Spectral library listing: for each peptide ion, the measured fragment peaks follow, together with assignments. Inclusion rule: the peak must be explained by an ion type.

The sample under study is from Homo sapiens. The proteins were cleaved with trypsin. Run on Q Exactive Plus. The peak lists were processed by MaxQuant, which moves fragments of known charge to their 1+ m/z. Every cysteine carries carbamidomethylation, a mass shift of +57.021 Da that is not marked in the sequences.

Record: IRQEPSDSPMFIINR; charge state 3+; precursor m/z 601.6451
158.093:139 (y1-NH3)
175.119:486 (y1)
282.107:149 (internal PSD-H2O)
300.117:214 (internal PSD)
376.168:65 (internal PMF)
402.245:302 (y3)
515.330:388 (y4)
527.293:305 (b4)
662.397:1000 (y5)
793.434:223 (y6)
826.403:492 (b7)
890.489:414 (y7)
895.429:151 (b8-H2O)
Certainty: secure

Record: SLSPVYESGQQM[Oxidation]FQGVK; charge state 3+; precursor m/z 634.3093
136.076:292 (imm. Y)
147.113:242 (y1)
173.129:1000 (a2)
201.123:412 (b2)
266.150:83 (internal SPV-H2O)
273.119:55 (internal SGQ)
284.160:182 (internal SPV)
288.155:111 (b3)
303.203:233 (y3)
360.191:93 (internal PVY)
414.238:84 (y4-NH3)
431.265:70 (y4)
447.223:55 (internal SPVY)
489.235:74 (internal PVYE)
578.332:239 (y5)
661.368:115 (y6-CH4SO)
725.366:156 (y6)
789.426:97 (y7-CH4SO)
836.396:90 (y7-NH3)
853.424:110 (y7)
1061.537:139 (y10-CH4SO)
1125.538:93 (y10)
1353.644:91 (y12-CH4SO)
Certainty: secure

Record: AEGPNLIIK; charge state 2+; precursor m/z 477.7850
70.066:452 (imm. P)
84.045:150 (imm. E-H2O)
84.081:192 (imm. K-NH3)
86.097:824 (imm. L/I)
87.056:98 (imm. N)
102.055:566 (imm. E)
129.103:233 (y1-H2O)
130.086:208 (y1-NH3)
147.113:387 (y1)
173.092:1000 (a2)
201.087:421 (b2)
260.197:171 (y2)
269.125:140 (internal GPN)
325.187:150 (internal PNL)
341.219:45 (internal NLI)
373.281:122 (y3)
382.209:287 (internal GPNL)
438.272:71 (internal PNLI)
486.365:70 (y4)
600.413:75 (y5)
697.462:205 (y6)
754.483:340 (y7)
Certainty: secure